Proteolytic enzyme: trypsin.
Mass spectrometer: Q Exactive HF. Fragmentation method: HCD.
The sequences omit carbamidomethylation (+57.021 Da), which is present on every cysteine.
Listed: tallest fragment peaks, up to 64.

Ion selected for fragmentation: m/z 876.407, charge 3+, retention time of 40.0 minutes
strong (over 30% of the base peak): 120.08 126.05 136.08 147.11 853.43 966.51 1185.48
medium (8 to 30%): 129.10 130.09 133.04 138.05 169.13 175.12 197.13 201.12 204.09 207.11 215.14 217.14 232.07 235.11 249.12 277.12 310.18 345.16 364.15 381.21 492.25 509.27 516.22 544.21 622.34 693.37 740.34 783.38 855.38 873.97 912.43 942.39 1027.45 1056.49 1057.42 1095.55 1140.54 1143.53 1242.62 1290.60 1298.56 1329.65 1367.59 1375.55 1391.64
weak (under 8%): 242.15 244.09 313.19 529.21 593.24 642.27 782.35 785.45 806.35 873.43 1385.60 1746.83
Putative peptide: DGSFHPVDSDQLSFEICAIQAYK
Probability: 99%
PTMs: only the fixed ones
Share of listed intensity explained: 72%
Backbone bonds with an ion: 14 of 22
Fragment assignments: Imm-F (120.08), y1-H2O (129.10), y1-NH3 (130.09), Imm-C(cam) (133.04), Imm-Y (136.08), y1 (147.11), int(PV-CO) (169.13), int(PV) (197.13), int(LS) (201.12), int(SF-CO) (207.11), int(CA) (232.07), int(SF) (235.11), int(QL) (242.15), int(DQ) (244.09), int(FE-CO) (249.12), int(FE) (277.12), y2 (310.18), int(AIQ) (313.19), int(ICA) (345.16), int(SFE) (364.15), y3 (381.21), y4-NH3 (492.25), y4 (509.27), a5 (516.22), b10^2 (529.21), b5 (544.21), b11^2 (593.24), int(PVDSDQ) (642.27), b7 (740.34), y7 (853.43), b9 (942.39), y8 (966.51), b10 (1057.42), y9 (1095.55), b11 (1185.48), y10 (1242.62), b12 (1298.56), y11 (1329.65), b13-H2O (1367.59), b13 (1385.60)